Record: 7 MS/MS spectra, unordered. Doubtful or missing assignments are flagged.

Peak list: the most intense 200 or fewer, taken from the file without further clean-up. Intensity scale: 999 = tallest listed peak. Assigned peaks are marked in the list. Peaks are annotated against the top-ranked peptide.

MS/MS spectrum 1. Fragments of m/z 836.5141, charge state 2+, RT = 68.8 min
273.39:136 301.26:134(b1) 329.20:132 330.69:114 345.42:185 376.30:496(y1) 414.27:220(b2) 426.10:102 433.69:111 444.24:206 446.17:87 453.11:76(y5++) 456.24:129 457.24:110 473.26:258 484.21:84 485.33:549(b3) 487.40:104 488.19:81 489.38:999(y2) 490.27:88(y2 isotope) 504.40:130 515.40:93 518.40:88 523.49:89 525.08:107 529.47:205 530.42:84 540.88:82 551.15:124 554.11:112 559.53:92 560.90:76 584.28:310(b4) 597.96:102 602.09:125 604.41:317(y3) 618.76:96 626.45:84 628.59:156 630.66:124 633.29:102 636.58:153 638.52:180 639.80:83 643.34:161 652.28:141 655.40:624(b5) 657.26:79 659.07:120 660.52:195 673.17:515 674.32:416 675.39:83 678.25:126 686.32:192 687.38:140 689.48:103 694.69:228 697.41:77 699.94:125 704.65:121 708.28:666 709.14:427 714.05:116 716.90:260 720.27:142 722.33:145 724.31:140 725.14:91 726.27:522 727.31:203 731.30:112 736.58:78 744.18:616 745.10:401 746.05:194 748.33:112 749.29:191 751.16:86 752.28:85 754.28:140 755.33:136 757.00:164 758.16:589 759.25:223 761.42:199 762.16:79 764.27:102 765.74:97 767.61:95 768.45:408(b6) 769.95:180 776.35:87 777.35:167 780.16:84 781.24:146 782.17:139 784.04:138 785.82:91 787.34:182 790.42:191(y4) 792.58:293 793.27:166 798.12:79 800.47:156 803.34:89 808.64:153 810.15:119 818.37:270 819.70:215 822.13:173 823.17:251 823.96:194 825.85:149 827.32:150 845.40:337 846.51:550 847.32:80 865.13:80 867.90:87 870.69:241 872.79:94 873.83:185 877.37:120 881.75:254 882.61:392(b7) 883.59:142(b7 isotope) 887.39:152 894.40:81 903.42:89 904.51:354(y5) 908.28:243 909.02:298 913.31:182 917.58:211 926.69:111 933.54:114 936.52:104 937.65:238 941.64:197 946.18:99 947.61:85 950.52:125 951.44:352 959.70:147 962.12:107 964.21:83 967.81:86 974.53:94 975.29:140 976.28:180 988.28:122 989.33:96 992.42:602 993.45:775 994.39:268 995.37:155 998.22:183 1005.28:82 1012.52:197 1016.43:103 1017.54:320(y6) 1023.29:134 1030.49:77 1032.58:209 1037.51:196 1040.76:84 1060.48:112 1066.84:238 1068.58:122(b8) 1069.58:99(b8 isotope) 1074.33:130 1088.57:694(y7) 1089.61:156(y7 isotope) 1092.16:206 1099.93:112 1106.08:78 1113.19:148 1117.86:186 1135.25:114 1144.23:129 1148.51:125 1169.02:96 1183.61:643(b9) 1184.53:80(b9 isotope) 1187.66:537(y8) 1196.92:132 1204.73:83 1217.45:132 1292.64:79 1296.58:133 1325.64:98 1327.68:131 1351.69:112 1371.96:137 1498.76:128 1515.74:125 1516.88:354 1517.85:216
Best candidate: [TMT6plex]-ALAVALNWDIK[TMT6plex]
Reliability: secure
Modifications: a TMT 6/10/11-plex tag on the N-terminus and a TMT 6/10/11-plex tag on K11
Share of listed intensity explained: 21%

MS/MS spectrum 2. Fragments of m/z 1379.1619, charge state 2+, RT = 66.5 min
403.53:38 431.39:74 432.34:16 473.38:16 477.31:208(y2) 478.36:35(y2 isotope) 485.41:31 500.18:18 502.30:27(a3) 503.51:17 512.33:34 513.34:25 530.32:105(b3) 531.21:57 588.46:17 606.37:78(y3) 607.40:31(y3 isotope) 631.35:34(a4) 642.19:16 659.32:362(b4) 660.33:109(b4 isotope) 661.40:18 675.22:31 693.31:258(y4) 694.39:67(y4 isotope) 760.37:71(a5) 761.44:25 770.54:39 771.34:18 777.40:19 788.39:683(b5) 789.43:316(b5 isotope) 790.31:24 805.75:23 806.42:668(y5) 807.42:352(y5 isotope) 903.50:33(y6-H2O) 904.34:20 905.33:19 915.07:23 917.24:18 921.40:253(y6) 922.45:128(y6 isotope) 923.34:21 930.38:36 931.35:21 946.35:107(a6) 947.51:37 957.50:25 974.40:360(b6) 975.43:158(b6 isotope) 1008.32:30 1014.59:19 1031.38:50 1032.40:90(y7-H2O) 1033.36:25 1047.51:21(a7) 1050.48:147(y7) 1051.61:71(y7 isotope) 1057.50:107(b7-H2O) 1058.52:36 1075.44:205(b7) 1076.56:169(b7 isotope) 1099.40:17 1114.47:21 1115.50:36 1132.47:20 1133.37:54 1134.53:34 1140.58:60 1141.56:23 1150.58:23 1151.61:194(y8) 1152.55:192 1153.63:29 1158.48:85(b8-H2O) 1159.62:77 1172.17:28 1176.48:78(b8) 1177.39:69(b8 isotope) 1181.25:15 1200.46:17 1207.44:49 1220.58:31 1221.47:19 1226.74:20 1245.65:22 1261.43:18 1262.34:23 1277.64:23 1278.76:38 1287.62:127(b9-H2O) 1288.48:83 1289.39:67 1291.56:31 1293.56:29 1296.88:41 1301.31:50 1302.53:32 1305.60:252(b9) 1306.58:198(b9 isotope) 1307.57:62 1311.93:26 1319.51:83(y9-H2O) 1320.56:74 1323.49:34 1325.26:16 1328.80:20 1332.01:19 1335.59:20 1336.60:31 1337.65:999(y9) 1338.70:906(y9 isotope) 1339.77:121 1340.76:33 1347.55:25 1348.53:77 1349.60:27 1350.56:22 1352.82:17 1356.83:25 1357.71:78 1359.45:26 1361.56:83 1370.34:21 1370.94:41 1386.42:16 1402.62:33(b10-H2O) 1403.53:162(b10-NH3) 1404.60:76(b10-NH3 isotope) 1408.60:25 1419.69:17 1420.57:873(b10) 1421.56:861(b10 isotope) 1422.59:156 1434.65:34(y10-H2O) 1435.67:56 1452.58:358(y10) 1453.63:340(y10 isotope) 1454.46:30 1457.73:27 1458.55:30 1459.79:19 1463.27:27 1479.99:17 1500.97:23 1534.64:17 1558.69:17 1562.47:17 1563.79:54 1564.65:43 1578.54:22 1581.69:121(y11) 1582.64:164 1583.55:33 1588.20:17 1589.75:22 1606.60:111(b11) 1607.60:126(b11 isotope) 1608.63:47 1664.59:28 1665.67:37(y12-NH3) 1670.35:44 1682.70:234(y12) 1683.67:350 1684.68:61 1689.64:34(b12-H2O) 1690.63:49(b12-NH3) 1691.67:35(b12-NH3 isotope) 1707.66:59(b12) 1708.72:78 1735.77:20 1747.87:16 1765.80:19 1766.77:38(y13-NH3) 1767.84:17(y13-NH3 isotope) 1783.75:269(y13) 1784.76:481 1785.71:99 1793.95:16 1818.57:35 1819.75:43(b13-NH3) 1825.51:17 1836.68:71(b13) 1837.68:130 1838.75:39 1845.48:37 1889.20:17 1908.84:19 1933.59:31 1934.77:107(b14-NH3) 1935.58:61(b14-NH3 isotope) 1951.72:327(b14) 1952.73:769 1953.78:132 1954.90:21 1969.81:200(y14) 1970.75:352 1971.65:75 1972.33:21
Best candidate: [TMT6plex]-NSVEEWTTEDWTEDLSETK[TMT6plex]
Reliability: secure
Modifications: a TMT 6/10/11-plex tag on the N-terminus and a TMT 6/10/11-plex tag on K19
Share of listed intensity explained: 65%

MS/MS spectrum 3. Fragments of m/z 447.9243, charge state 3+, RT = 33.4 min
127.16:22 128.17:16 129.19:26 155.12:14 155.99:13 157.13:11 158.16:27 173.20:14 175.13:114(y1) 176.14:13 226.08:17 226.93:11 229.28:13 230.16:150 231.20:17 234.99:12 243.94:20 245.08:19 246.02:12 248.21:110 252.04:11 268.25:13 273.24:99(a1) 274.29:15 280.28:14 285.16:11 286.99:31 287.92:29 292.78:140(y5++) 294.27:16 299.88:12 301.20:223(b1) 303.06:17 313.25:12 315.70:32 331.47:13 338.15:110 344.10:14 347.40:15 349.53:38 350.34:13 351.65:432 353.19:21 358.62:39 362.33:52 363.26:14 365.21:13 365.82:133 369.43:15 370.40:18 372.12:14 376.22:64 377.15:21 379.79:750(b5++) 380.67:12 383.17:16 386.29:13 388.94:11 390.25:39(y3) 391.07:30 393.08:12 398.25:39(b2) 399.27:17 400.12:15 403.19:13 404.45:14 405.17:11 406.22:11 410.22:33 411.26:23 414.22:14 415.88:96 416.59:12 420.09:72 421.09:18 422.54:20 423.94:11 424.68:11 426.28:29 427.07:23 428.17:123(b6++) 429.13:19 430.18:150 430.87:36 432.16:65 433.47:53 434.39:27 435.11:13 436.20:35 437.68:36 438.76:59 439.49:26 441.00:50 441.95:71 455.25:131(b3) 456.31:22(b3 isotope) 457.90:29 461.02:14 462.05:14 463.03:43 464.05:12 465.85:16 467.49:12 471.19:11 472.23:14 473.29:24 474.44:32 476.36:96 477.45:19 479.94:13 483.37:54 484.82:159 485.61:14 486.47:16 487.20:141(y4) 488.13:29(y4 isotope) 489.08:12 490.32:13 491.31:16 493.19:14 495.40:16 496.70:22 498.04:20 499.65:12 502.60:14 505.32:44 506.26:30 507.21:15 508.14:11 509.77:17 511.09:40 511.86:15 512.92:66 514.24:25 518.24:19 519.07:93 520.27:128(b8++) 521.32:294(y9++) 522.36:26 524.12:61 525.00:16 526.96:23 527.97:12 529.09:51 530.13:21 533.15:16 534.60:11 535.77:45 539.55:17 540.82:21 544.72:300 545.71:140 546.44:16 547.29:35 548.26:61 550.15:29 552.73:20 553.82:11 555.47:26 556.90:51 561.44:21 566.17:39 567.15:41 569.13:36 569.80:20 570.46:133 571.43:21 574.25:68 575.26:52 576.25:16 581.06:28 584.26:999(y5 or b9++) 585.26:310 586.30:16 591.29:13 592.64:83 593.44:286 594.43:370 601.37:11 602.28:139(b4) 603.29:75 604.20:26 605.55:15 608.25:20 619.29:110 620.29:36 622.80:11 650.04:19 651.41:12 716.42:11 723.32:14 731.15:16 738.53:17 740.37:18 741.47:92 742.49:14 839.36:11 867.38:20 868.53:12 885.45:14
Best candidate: [TMT6plex]-APGFRPPSQR
Reliability: secure
Modifications: a TMT 6/10/11-plex tag on the N-terminus
Share of listed intensity explained: 32%

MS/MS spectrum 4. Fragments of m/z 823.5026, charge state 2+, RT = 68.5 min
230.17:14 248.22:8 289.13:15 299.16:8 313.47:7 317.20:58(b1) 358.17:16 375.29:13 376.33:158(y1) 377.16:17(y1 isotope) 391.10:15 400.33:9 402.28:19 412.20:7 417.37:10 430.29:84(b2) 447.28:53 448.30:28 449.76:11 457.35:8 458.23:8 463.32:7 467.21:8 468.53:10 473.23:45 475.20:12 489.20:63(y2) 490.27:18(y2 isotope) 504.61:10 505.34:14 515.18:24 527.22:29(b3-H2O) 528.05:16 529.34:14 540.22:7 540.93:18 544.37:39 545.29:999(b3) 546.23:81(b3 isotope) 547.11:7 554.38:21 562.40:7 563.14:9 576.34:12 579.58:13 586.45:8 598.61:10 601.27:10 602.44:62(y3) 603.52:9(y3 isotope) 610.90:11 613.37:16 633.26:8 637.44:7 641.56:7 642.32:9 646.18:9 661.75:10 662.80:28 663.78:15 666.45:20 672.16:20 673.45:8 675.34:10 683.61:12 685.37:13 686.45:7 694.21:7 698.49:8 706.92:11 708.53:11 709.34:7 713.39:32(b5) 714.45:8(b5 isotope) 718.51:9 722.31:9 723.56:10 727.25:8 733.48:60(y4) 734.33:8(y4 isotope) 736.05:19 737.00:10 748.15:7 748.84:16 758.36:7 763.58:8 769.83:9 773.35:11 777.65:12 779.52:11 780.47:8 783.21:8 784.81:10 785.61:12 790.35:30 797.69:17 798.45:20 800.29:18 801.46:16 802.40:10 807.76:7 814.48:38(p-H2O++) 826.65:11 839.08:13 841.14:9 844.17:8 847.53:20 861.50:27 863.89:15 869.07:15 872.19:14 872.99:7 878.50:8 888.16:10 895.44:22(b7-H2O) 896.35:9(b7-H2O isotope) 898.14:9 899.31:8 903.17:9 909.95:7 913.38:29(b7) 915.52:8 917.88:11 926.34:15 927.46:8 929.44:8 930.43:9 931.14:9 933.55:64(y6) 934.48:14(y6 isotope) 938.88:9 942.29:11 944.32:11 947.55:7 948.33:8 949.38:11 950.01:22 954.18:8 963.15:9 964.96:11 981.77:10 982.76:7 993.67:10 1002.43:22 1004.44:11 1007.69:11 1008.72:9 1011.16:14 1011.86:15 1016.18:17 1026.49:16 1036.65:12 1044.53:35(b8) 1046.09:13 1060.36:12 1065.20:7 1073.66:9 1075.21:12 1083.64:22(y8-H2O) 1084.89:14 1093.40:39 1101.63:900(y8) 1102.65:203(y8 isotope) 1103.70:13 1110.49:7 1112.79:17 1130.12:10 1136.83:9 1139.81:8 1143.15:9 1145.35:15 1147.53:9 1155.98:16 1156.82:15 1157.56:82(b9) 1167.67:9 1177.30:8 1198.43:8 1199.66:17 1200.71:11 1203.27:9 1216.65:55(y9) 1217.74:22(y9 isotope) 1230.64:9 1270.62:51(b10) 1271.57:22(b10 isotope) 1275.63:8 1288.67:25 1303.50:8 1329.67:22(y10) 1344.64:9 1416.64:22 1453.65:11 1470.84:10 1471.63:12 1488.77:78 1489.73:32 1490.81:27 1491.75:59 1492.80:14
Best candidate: [TMT6plex]-SIDPALSMLIK[TMT6plex]
Reliability: secure
Modifications: a TMT 6/10/11-plex tag on the N-terminus and a TMT 6/10/11-plex tag on K11
Share of listed intensity explained: 59%

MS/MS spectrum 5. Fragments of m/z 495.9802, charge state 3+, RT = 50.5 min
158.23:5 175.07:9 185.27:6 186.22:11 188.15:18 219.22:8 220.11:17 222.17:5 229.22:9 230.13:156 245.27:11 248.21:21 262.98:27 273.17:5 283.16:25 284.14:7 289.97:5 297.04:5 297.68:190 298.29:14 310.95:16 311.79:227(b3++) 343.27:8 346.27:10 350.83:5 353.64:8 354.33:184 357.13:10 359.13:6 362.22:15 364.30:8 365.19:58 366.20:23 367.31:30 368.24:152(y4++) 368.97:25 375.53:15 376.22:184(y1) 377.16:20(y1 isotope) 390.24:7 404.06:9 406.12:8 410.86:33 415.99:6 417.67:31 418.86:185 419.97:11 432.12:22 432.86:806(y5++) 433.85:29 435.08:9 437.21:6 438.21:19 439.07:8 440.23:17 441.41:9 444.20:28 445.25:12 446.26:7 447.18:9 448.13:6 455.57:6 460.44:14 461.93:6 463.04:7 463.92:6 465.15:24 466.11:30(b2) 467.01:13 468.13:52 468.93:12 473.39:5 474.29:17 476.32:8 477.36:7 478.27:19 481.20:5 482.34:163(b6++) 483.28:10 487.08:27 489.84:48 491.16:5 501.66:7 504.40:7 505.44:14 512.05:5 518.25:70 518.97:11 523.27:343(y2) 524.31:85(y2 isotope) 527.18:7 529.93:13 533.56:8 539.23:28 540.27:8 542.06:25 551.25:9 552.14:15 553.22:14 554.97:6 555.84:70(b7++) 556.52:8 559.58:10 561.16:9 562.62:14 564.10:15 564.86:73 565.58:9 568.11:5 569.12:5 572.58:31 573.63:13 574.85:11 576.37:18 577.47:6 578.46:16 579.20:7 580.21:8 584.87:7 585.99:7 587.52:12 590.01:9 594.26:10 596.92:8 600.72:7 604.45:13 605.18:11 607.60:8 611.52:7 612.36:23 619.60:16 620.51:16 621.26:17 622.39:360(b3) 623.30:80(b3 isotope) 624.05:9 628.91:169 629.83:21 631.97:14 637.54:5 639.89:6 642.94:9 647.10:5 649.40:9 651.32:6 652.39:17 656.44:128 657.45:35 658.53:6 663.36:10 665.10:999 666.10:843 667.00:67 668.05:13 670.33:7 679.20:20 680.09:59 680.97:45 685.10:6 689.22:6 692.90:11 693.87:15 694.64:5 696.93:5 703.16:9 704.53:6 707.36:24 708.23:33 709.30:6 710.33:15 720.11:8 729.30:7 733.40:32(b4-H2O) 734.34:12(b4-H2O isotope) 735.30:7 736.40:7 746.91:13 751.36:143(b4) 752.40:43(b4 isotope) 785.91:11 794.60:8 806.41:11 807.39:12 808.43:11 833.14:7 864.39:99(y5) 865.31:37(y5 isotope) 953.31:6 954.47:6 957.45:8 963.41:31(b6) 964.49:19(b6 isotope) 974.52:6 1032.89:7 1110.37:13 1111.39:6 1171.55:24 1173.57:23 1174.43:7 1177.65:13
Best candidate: [TMT6plex]-VHREVIFK[TMT6plex]
Reliability: uncertain

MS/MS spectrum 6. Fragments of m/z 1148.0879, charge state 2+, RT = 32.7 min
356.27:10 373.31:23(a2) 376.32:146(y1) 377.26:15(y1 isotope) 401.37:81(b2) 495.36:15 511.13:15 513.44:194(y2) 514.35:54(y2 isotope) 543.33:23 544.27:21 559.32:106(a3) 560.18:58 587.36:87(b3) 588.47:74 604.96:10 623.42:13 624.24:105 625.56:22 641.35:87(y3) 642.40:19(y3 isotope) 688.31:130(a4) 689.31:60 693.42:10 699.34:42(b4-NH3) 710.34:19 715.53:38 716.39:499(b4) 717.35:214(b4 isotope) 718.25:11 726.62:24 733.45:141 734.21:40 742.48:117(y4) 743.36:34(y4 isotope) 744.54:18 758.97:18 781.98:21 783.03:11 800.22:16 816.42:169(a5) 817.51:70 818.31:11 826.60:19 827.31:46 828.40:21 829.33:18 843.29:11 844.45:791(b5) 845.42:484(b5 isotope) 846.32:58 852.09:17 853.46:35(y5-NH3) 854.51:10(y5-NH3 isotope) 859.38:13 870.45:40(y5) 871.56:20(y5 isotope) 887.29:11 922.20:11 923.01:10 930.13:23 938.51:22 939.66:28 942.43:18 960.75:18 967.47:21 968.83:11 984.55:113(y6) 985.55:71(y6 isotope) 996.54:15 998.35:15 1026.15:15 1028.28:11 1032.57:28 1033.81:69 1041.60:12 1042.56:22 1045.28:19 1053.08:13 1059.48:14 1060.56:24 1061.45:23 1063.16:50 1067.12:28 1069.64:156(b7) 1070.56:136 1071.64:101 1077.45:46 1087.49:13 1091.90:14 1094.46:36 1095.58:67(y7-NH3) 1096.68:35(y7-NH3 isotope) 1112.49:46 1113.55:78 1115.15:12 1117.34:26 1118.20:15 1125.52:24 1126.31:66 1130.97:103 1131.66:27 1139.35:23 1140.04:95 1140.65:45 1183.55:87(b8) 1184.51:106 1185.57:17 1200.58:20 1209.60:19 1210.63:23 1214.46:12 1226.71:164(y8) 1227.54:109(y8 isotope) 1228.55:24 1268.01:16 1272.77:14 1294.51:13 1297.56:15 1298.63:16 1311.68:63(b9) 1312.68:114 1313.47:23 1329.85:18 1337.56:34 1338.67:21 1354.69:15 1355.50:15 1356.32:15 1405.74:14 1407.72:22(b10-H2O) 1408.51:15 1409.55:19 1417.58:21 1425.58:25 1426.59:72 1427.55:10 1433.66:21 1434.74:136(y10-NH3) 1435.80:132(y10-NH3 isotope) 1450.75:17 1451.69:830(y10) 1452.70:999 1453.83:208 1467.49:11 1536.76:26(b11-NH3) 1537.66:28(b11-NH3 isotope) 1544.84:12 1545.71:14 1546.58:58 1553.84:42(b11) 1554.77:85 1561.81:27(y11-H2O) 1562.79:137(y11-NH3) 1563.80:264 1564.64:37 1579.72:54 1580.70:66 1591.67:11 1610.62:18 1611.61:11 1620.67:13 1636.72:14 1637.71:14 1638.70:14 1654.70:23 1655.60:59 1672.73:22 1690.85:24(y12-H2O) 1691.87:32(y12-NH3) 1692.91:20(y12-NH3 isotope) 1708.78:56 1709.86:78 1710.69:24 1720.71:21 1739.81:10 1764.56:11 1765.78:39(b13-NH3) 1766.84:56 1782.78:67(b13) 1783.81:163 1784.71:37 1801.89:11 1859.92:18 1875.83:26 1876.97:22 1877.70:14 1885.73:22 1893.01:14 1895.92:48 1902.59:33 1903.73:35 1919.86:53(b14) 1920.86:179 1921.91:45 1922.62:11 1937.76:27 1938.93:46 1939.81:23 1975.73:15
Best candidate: [TMT6plex]-GNWEQPQNQNQTQHK[TMT6plex]
Reliability: secure
Modifications: a TMT 6/10/11-plex tag on the N-terminus and a TMT 6/10/11-plex tag on K15
Share of listed intensity explained: 48%

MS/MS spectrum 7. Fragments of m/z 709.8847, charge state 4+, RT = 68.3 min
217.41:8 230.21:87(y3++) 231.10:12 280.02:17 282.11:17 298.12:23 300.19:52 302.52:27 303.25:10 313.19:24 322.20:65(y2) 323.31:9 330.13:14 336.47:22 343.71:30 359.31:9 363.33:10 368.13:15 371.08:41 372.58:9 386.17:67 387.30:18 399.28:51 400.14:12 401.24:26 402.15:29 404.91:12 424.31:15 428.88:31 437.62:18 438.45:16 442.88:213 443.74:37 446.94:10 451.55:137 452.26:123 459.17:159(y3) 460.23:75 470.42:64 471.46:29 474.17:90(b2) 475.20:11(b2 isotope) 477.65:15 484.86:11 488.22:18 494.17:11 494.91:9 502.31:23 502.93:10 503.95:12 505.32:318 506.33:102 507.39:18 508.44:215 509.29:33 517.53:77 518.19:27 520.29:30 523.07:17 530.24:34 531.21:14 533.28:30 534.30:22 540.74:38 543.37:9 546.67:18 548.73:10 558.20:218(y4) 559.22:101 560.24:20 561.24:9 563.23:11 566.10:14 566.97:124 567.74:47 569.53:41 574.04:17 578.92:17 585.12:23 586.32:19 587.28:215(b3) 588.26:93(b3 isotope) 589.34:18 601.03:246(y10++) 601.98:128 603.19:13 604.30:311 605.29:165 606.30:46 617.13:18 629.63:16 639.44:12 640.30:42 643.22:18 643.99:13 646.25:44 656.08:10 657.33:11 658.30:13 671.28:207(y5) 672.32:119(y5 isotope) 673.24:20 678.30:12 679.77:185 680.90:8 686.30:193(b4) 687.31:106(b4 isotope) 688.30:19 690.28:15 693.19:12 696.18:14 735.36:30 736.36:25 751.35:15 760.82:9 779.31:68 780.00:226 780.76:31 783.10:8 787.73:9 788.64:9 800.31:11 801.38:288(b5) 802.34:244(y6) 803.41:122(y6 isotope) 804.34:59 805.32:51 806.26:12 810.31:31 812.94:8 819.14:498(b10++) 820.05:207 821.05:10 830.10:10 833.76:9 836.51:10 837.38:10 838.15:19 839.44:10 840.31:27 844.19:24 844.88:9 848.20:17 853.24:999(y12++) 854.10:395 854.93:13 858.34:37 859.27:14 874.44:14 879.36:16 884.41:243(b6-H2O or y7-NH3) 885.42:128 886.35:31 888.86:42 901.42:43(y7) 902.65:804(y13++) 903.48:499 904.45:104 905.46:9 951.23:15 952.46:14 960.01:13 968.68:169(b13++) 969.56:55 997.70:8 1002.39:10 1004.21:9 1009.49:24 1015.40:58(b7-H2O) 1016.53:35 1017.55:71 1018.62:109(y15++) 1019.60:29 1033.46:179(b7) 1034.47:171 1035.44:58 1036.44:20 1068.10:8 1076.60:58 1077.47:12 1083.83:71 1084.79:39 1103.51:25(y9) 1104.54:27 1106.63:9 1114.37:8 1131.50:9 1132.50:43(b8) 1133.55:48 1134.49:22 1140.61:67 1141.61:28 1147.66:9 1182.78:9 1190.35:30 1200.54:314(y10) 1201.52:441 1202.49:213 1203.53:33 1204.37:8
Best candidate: [TMT6plex]-EDIVDTMVFK[TMT6plex]PSDVMLVHFR
Reliability: secure
Modifications: a TMT 6/10/11-plex tag on the N-terminus and a TMT 6/10/11-plex tag on K10
Share of listed intensity explained: 43%

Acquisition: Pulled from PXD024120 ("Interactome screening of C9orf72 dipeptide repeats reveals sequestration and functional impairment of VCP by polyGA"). Sampled organism(s): Homo sapiens. Proteins were cut into peptides with trypsin. Note that the data were acquired on Orbitrap Fusion Lumos with CID fragmentation. Fragment m/z values are accurate only to about 0.5.